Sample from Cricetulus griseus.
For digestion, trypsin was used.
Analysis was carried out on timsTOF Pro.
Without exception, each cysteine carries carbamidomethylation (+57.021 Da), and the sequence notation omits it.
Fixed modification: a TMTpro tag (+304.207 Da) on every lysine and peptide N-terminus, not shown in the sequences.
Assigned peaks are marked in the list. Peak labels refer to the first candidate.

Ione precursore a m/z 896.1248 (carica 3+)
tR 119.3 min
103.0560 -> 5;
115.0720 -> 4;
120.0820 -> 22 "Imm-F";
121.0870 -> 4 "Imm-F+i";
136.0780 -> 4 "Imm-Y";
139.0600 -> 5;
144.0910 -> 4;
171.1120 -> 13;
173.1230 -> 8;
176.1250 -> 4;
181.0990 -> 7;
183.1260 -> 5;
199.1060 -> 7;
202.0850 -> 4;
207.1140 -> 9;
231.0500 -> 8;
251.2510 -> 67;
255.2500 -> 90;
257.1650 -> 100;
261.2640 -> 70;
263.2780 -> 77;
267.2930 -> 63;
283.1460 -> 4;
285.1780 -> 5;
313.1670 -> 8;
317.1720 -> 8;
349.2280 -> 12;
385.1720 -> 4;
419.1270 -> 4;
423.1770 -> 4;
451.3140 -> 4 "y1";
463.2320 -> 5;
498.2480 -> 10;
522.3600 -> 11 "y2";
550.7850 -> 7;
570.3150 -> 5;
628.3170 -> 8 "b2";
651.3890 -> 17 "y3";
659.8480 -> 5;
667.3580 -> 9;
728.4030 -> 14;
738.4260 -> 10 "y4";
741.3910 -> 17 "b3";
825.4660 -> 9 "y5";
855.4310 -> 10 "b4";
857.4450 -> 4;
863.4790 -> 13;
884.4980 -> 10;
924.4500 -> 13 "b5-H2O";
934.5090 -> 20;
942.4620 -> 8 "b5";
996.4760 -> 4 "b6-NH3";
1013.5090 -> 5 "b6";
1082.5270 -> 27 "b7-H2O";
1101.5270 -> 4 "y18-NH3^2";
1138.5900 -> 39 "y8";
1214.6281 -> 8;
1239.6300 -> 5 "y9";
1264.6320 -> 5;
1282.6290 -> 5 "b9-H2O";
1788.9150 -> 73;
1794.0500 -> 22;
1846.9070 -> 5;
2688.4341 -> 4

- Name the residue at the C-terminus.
  It is lysine (K).

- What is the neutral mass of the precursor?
  (m/z − 1.00728) × 3 = 2685.353 Da.

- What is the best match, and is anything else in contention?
  YCINSASLSFTPTDSSEAK
How sure: 99%

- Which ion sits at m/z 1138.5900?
  The ion y8 gives the peak at m/z 1138.5900; it corresponds to the last 8 residues (PTDSSEAK), charge 1+.

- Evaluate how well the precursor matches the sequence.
  Since the calculated m/z is 896.1224, the error works out to +2.7 ppm.

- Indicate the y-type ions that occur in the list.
  y1, y2, y3, y4, y5, y8 and y9.

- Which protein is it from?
  L-methionine (R)-S-oxide reductase (H671_1g1820, A0A061IQZ3), residues 1041 to 1059; it is shared, with other genes numbering 4.